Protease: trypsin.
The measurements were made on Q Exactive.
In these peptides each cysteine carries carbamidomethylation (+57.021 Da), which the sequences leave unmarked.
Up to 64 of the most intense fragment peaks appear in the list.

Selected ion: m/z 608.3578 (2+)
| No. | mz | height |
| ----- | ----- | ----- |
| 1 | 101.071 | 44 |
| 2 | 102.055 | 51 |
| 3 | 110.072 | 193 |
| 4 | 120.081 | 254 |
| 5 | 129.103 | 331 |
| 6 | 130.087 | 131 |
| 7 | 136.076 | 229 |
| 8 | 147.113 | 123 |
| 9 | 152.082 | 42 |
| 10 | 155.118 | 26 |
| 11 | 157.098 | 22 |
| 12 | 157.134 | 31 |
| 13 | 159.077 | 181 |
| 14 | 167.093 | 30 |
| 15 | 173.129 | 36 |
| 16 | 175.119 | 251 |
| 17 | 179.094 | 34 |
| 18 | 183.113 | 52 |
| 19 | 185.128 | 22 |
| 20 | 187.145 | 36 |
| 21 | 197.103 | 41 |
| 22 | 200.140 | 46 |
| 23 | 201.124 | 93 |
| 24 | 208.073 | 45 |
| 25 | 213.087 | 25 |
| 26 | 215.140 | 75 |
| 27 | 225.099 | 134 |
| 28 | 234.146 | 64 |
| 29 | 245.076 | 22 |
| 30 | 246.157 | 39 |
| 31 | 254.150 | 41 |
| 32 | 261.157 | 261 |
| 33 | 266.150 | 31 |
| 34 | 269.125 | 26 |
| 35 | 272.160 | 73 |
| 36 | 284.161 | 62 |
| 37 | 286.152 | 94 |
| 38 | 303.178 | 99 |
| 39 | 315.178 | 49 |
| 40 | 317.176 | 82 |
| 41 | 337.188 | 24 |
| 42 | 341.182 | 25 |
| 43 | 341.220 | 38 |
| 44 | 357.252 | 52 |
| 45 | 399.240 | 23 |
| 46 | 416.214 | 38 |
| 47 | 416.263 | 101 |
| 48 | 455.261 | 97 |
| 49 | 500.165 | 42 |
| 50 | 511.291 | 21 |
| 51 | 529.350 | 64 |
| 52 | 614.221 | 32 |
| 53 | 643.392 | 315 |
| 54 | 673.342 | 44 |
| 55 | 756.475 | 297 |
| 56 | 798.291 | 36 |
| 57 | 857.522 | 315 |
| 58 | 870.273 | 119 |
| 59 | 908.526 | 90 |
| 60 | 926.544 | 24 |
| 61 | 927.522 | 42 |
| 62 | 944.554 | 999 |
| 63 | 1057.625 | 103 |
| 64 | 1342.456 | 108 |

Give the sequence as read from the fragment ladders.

The precursor m/z of 608.3578 at charge 2+ translates to a neutral mass of 1214.701 Da.

Take water plus a proton (19.018) as the start and read the y series from the C-terminus:
y1 175.119: +156.101 = R
y2 303.178: +128.059 = Q
y3 416.263: +113.085 = L/I
y4 529.350: +113.087 = L/I
y5 643.392: +114.042 = N
y6 756.475: +113.083 = L/I
y7 857.522: +101.047 = T
y8 944.554: +87.032 = S
Subtract the last y ion from the whole peptide (MH+): 271.15 = a stretch of undetermined residues

b ladder, read from the N-terminal end, beginning with a proton (1.007):
b2 159.077: +158.070 = a gap consistent with A + S, or G + T
b3 272.160: +113.083 = L/I

That gives <gap 158.070>LSTLNLLQR; these steps do not settle the rest. Any L could be I.

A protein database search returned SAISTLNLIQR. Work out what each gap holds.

158.070: SA, 158.069 by calculation
Whole peptide: calculated 1214.698 Da, measured 1214.701.

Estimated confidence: confident, 99%
Identified fragments:
175.119 → y1
303.178 → y2
416.263 → y3
529.350 → y4
643.392 → y5
756.475 → y6
857.522 → y7
944.554 → y8
159.077 → b2
272.160 → b3
286.152 → y2-NH3
399.240 → y3-NH3
926.544 → y8-H2O
927.522 → y8-NH3
254.150 → b3-H2O
341.182 → b4-H2O
157.134 → internal AI-CO
173.129 → internal IS-CO
183.113 → internal IS-H2O
185.128 → internal AI
187.145 → internal TL-CO
201.124 → internal IS
215.140 → internal TL
341.220 → internal LNL
416.214 → internal STLN
101.071 → immonium Q